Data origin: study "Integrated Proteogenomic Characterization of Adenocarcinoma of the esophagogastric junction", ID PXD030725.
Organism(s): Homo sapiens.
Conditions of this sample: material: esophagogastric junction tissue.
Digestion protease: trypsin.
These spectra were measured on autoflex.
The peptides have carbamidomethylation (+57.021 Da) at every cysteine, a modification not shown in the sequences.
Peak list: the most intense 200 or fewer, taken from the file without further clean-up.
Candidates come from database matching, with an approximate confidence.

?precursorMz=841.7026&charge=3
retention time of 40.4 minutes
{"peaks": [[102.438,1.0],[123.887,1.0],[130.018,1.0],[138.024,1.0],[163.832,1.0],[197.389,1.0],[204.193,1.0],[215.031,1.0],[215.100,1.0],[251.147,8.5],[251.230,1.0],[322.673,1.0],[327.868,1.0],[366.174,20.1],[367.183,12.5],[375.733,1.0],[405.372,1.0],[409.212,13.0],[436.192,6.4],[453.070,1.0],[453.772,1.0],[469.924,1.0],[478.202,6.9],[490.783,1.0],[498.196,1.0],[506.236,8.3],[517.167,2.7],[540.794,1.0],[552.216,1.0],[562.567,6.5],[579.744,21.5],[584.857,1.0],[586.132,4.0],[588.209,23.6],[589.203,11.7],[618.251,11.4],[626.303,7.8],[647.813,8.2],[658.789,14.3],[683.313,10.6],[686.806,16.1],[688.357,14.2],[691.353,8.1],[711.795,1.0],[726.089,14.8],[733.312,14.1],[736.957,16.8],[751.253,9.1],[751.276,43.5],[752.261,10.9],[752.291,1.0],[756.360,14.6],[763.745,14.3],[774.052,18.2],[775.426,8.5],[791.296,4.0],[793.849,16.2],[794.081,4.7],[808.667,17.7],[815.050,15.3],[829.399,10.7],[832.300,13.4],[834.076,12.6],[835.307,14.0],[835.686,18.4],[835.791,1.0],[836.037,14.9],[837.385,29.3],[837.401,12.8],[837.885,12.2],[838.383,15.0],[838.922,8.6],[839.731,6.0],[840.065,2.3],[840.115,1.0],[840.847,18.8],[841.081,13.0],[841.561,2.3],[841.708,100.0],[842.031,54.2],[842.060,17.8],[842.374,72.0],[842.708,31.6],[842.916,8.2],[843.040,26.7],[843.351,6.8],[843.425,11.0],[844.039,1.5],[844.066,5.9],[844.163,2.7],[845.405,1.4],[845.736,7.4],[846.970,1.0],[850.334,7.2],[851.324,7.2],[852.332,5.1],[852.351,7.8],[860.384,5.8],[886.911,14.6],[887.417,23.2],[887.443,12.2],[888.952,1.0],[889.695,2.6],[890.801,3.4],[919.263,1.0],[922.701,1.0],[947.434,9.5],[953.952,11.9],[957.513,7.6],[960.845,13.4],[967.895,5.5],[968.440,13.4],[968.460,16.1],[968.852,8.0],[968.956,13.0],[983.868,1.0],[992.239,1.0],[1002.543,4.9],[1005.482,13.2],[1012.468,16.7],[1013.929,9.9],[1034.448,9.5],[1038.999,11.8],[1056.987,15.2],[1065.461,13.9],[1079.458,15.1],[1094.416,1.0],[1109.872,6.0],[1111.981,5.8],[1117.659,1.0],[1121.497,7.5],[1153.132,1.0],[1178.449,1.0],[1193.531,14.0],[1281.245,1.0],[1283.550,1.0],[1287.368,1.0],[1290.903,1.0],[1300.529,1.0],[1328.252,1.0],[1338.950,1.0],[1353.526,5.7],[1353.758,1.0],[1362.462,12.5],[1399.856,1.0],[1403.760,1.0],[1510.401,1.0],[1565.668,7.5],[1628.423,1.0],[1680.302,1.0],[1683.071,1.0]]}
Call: no reliable match
Observed mass: 2522.086 Da